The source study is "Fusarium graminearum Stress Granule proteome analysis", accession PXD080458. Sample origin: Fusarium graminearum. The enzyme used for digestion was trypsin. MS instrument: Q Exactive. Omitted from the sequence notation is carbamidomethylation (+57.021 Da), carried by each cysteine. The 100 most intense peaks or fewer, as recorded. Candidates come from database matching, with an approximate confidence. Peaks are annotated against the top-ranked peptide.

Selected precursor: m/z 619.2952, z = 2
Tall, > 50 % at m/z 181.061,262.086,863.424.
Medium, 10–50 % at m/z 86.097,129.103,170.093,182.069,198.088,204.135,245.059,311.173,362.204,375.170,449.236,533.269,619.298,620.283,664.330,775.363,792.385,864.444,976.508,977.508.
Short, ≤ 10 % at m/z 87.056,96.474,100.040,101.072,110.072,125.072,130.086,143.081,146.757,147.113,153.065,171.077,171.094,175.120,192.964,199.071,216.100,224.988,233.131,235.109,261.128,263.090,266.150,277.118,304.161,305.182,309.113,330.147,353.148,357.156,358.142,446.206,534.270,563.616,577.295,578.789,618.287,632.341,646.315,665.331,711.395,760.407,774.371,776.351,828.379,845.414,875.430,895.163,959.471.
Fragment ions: 86.097 (imm L/I), 87.056 (a1), 101.072 (imm Q), 129.103 (y1-H2O), 130.086 (y1-NH3), 147.113 (y1), 198.088 (b2-CH4SO), 204.135 (y2), 216.100 (int(QS)), 233.131 (int(M[+15.9949]L-CO)), 245.059 (b2-NH3), 261.128 (int(M[+15.9949]L)), 262.086 (b2), 263.090 (b2 isotope), 305.182 (y3), 311.173 (b3-CH4SO), 357.156 (b3-H2O), 358.142 (b3-NH3), 362.204 (y4), 375.170 (b3), 446.206 (b4), 449.236 (y5), 577.295 (y6), 619.298 (p++), 646.315 (y7-H2O), 664.330 (y7), 665.331 (y7 isotope), 774.371 (y8-H2O), 775.363 (y8-NH3), 792.385 (y8), 845.414 (y9-H2O), 863.424 (y9), 976.508 (y10), 977.508 (y10 isotope)
Peptide: NM[+15.9949]LAQSQSGTGK
Est. probability: 0.99
Error: -0.8 ppm
Intensity explained: 66%
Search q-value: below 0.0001
Taxon: Gibberella zeae
Residues whose order the peaks leave open: N1-M2